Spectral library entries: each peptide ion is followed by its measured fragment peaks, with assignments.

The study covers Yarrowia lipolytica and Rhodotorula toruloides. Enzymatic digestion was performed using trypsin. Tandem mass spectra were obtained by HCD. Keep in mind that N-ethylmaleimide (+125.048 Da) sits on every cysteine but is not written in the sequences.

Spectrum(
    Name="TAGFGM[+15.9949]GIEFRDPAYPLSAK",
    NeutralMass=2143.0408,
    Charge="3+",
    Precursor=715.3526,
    peakList={120.080: (8, "immonium F"), 129.102: (4, "y1-18"), 130.085: (5, "y1-17"), 136.075: (42, "immonium Y"), 145.096: (33, "a2"), 147.112: (5, "y1"), 173.091: (19, "b2"), 177.101: 7, 178.314: 8, 202.085: 4, 230.112: (12, "b3"), 262.117: (5, "internal GFG"), 265.117: 30, 284.122: (7, "internal DPA"), 289.131: 6, 293.112: 13, 349.185: 6, 350.133: 6, 381.143: 5, 383.191: 14, 430.266: 14, 482.262: 6, 515.320: (11, "y5"), 600.294: 22, 632.832: (9, "y11^2"), 636.662: 5, 638.974: 5, 646.305: 4, 657.996: 9, 668.318: 5, 678.366: 5, 681.673: (7, "y19^3"), 689.000: 5, 697.351: (14, "y12^2"), 698.292: 5, 709.347: (9, "precursor-18^3"), 721.354: 5, 745.310: 4, 753.887: (6, "y13^2"), 765.376: 25, 782.409: (27, "y14^2"), 820.705: 6, 835.387: 8, 841.043: 5, 841.391: 8, 846.467: (12, "y8"), 850.070: 5, 852.437: (20, "y16-64^2"), 855.738: 5, 855.918: (8, "y15^2"), 872.442: 12, 884.437: (75, "y16^2"), 922.885: 5, 954.483: (32, "y18-64^2"), 957.970: (16, "y17^2"), 973.473: 5, 986.482: (100, "y18^2"), 990.913: 6, 992.501: 6, 993.486: 5, 1021.997: (11, "y19^2"), 1126.475: 5, 1393.656: 5, 1457.639: 6}
)
Conf.: 99%

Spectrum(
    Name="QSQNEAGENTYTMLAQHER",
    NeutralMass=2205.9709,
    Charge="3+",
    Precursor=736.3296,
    peakList={136.075: (18, "immonium Y"), 148.214: 12, 148.226: 12, 175.118: (10, "y1"), 178.323: 14, 199.070: (7, "b2-17"), 216.097: (12, "b2"), 235.118: 17, 244.092: 10, 251.149: 31, 304.159: (7, "y2"), 309.117: 11, 326.143: (9, "b3-18"), 327.128: (7, "b3-17"), 346.223: 9, 348.201: 10, 364.176: 52, 364.233: 27, 382.187: 14, 441.221: (13, "y3"), 461.224: 8, 461.287: 15, 477.257: 7, 478.313: 8, 492.328: 43, 493.222: 26, 495.270: 37, 512.216: 7, 521.214: 10, 569.278: (15, "y4"), 570.216: (16, "b5-17"), 574.774: (7, "y9^2"), 578.310: 18, 580.360: 16, 589.361: 7, 605.311: 7, 606.302: 69, 608.355: 96, 623.329: 30, 640.311: (41, "y5"), 658.630: 11, 682.321: (9, "y11^2"), 691.390: 14, 701.324: 7, 708.414: 14, 718.359: 41, 719.351: 100, 724.323: 14, 730.326: (36, "precursor-18^3"), 753.398: (30, "y6"), 766.352: (7, "y13-18^2"), 775.354: (29, "y13^2"), 801.859: (13, "y14-18^2"), 810.873: (51, "y14^2"), 866.395: (11, "y15-18^2"), 875.394: (12, "y15^2"), 884.437: (34, "y7"), 932.417: (19, "y16^2"), 985.485: (64, "y8"), 987.939: (13, "y17-17^2"), 1039.957: (7, "y18^2"), 1041.430: (10, "b10-18"), 1148.541: (29, "y9"), 1249.600: (14, "y10")}
)
Conf.: 99%

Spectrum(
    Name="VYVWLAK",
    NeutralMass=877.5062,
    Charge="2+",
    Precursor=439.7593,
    peakList={110.071: 4, 116.398: 2, 120.080: 5, 127.086: 2, 129.102: (5, "y1-18"), 130.086: (3, "y1-17"), 136.064: 3, 136.075: (60, "immonium Y"), 147.113: (8, "y1"), 153.033: 2, 159.092: (5, "immonium W"), 169.096: 2, 175.119: 4, 178.309: 2, 178.325: 4, 182.397: 2, 183.148: 2, 190.208: 2, 197.128: 2, 211.932: 2, 218.149: (20, "y2"), 235.122: 2, 235.144: (89, "a2"), 255.146: 3, 263.139: (32, "b2"), 263.375: 2, 272.173: (7, "internal WL-28"), 282.180: 2, 286.155: (20, "internal VW"), 300.169: (4, "internal WL"), 306.996: 2, 315.487: 2, 319.994: 3, 331.234: (19, "y3"), 361.828: 3, 362.208: (3, "b3"), 371.208: (4, "internal WLA"), 399.240: (13, "internal VWL"), 449.219: (9, "internal YVW"), 470.276: (5, "internal VWLA"), 473.323: 2, 517.313: (35, "y4"), 532.325: 11, 562.303: (6, "internal YVWL"), 616.382: (100, "y5"), 674.381: 3, 733.334: 4, 778.389: 3, 779.443: (70, "y6"), 836.830: 2}
)
Conf.: 99%

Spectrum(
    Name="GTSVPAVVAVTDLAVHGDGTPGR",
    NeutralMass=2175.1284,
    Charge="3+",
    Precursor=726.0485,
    peakList={110.552: 3, 113.645: 3, 120.080: 4, 128.017: 3, 136.075: 8, 138.159: 5, 147.111: 5, 169.096: (4, "internal PA"), 175.118: (5, "y1"), 178.321: 29, 197.127: (5, "internal VP"), 210.086: 15, 228.097: (12, "b3-18"), 243.132: 13, 244.165: 5, 268.165: (10, "internal VPA"), 270.574: 5, 281.159: 6, 299.171: 11, 315.752: 4, 317.182: 6, 327.164: (17, "b4-18"), 329.189: (5, "y3"), 339.199: 6, 367.235: (9, "internal VPAV"), 382.049: 5, 438.269: (12, "internal PAVVA"), 537.339: (5, "internal PAVVAV"), 611.328: 23, 629.874: 8, 640.792: 5, 648.319: (10, "y13^2"), 659.306: (6, "y7"), 682.283: 6, 716.837: 6, 719.693: 7, 733.372: (18, "y15^2"), 782.909: (18, "y16^2"), 796.368: (11, "y8"), 866.465: 5, 895.429: (7, "y9"), 916.485: (100, "y19^2"), 966.476: (5, "y10"), 979.482: 10, 1009.542: (7, "y21^2"), 1073.497: 6, 1108.518: 8, 1208.598: 7, 1295.620: (15, "y13"), 1394.705: (9, "y14"), 1465.748: (6, "y15")}
)
Conf.: 99%

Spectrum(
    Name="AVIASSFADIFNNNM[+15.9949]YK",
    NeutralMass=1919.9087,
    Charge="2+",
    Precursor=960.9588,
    peakList={143.117: (29, "a2"), 147.112: (16, "y1"), 171.111: (35, "b2"), 178.325: 31, 185.127: (10, "internal IA"), 185.165: 9, 209.092: 14, 239.174: 17, 272.161: (8, "internal IAS"), 284.196: (78, "b3"), 325.147: 11, 329.181: 11, 335.133: 33, 353.145: 26, 355.232: (33, "b4"), 366.018: 8, 398.203: 10, 406.207: 31, 434.203: 62, 442.261: (13, "b5"), 452.214: 34, 511.286: (16, "b6-18"), 545.287: 20, 563.293: 8, 565.295: 19, 571.252: (13, "y4"), 577.296: 10, 579.241: (10, "y9-17^2"), 611.321: 23, 621.297: (9, "y5-64"), 658.354: (11, "b7-18"), 685.296: (16, "y5"), 692.325: 14, 724.402: 11, 735.343: (21, "y6-64"), 782.310: (8, "y6-17"), 799.340: (54, "y6"), 853.455: 15, 862.426: (24, "b9"), 882.410: (27, "y7-64"), 896.437: 17, 946.407: (100, "y7"), 958.702: 8, 981.501: 9, 995.496: (8, "y8-64"), 1059.486: (34, "y8"), 1110.521: (21, "y9-64"), 1157.508: 11, 1174.515: (74, "y9"), 1181.556: (30, "y10-64"), 1209.564: 48, 1245.556: (94, "y10"), 1328.627: (18, "y11-64"), 1338.602: 72, 1392.620: (49, "y11"), 1415.661: (22, "y12-64"), 1451.681: 86, 1479.655: (44, "y12"), 1502.697: 13, 1530.676: 13, 1550.741: 10, 1566.683: (58, "y13"), 1620.769: 8, 1637.741: (24, "y14")}
)
Conf.: 99%